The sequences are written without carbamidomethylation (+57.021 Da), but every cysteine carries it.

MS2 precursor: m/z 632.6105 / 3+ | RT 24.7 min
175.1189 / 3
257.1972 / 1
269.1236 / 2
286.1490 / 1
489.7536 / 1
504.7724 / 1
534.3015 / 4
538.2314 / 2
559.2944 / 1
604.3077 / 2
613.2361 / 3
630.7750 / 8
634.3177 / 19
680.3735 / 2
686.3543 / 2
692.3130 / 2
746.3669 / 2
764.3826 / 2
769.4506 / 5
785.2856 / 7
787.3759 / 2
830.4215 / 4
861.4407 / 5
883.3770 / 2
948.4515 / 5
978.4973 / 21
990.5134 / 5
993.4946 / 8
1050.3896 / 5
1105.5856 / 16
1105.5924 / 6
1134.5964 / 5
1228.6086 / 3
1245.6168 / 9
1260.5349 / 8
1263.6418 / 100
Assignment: M(ox)QFNVPIAGHGDCYDR 0.90
Theoretical neutral mass: 1894.8091 Da; Precursor mass error: +0.3 ppm; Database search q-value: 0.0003; Protein match: NADH dehydrogenase subunit 7 (CHLRE_09g405850v5, Q6V9A8); Protein's organism: Chlamydomonas reinhardtii; Stretches of unproven order: M1-V5, P6-I7, A8-H10, G11-D12, C13-D15
Assigned peaks: 175.1189 [y1] | 613.2361 [y4] | 785.2856 [y6] | 1050.3896 [y9] | 1260.5349 [y11] | 630.7750 [y11^2+]

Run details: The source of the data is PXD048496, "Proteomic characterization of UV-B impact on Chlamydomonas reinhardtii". Sample organism: Chlamydomonas reinhardtii. Conditions of this sample: material: cells, membrane-enriched pellet; treatment: UV-B; time: 16 h; medium: High Salt Medium. Proteins were proteolysed with trypsin. Which instrument? Q Exactive HF.